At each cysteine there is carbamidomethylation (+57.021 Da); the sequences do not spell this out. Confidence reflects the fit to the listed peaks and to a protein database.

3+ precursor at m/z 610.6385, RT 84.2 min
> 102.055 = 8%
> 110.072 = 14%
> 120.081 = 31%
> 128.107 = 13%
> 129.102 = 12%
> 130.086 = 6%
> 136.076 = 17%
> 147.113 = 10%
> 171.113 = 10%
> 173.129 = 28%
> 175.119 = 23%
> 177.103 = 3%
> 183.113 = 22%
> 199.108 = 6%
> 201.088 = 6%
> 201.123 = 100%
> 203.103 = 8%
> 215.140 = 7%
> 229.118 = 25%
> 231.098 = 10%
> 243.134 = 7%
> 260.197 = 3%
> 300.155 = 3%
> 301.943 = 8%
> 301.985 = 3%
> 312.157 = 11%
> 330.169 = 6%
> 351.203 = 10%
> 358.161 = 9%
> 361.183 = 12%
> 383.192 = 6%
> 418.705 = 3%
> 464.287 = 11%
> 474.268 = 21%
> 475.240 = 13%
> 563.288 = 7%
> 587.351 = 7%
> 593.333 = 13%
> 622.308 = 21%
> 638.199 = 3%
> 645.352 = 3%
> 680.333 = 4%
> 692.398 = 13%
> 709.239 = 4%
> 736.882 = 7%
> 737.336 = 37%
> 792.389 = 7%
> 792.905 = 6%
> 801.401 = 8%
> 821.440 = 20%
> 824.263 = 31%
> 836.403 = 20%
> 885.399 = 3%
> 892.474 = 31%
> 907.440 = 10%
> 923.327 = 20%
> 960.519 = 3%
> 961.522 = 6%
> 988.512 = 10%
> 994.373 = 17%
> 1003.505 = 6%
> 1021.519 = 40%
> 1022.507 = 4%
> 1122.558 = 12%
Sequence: DIELFSHGDQTIIGER
Confidence: 99%
Precursor mass error: -1.0 ppm
Cleavages seen: 9 of 15
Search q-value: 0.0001
Order not fixed by the main ion series: D1-I2, F5-S6, G8-T11, G14-E15
Interpreted peaks:
> 102.055 = 8% [Imm-E]
> 110.072 = 14% [Imm-H]
> 120.081 = 31% [Imm-F]
> 128.107 = 13% [n/a]
> 129.102 = 12% [n/a]
> 130.086 = 6% [n/a]
> 136.076 = 17% [n/a]
> 147.113 = 10% [n/a]
> 171.113 = 10% [n/a]
> 173.129 = 28% [n/a]
> 175.119 = 23% [y1+]
> 177.103 = 3% [n/a]
> 183.113 = 22% [n/a]
> 199.108 = 6% [n/a]
> 201.088 = 6% [n/a]
> 201.123 = 100% [a2+]
> 203.103 = 8% [n/a]
> 215.140 = 7% [n/a]
> 229.118 = 25% [b2+]
> 231.098 = 10% [n/a]
> 243.134 = 7% [n/a]
> 260.197 = 3% [n/a]
> 300.155 = 3% [int(IGE)]
> 301.943 = 8% [n/a]
> 301.985 = 3% [n/a]
> 312.157 = 11% [n/a]
> 330.169 = 6% [a3+]
> 351.203 = 10% [n/a]
> 358.161 = 9% [b3+]
> 361.183 = 12% [y3+]
> 383.192 = 6% [n/a]
> 418.705 = 3% [n/a]
> 464.287 = 11% [n/a]
> 474.268 = 21% [y4+]
> 475.240 = 13% [n/a]
> 563.288 = 7% [y10++]
> 587.351 = 7% [y5+]
> 593.333 = 13% [n/a]
> 622.308 = 21% [n/a]
> 638.199 = 3% [n/a]
> 645.352 = 3% [n/a]
> 680.333 = 4% [y12++]
> 692.398 = 13% [n/a]
> 709.239 = 4% [n/a]
> 736.882 = 7% [y13++]
> 737.336 = 37% [n/a]
> 792.389 = 7% [y14-H2O++]
> 792.905 = 6% [n/a]
> 801.401 = 8% [y14++]
> 821.440 = 20% [n/a]
> 824.263 = 31% [n/a]
> 836.403 = 20% [n/a]
> 885.399 = 3% [n/a]
> 892.474 = 31% [n/a]
> 907.440 = 10% [n/a]
> 923.327 = 20% [n/a]
> 960.519 = 3% [n/a]
> 961.522 = 6% [n/a]
> 988.512 = 10% [y9+]
> 994.373 = 17% [n/a]
> 1003.505 = 6% [n/a]
> 1021.519 = 40% [n/a]
> 1022.507 = 4% [n/a]
> 1122.558 = 12% [n/a]

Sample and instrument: Sample: Arabidopsis thaliana. Peptides were produced with trypsin as the protease. Note that the data were acquired on Q Exactive HF with HCD fragmentation.